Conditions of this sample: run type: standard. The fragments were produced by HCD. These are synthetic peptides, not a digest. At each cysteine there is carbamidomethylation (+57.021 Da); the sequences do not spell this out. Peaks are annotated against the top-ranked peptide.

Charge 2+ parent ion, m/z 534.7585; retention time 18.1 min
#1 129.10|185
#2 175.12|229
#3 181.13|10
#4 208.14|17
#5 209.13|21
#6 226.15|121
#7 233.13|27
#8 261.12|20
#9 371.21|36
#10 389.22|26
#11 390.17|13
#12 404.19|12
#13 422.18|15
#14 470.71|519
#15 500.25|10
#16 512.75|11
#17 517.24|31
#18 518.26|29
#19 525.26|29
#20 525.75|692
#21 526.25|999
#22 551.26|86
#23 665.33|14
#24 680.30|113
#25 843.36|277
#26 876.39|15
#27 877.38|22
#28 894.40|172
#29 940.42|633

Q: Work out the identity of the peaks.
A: 175.12 y1 +R, 404.19 y3 +ND, 551.26 y4 +F, 680.30 y5 +E, 843.36 y6 +Y, 422.18 y6 2+, 940.42 y7 +P, 470.71 y7 2+, 226.15 b2 +KP, 389.22 b3 +Y, 518.26 b4 +E, 665.33 b5 +F, 894.40 b7 +ND, 208.14 b2-H2O, 209.13 b2-NH3, 371.21 b3-H2O, 500.25 b4-H2O, 876.39 b7-H2O, 877.38 b7-NH3, 525.75 p-H2O 2+, 526.25 p-NH3 2+, 233.13 internal PY-CO, 261.12 internal PY, 390.17 internal PYE

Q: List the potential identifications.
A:
* KPYEFNDR (0.99)

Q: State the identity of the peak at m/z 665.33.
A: m/z 665.33 corresponds to b5, i.e. the first 5 residues (KPYEF), charge 1+.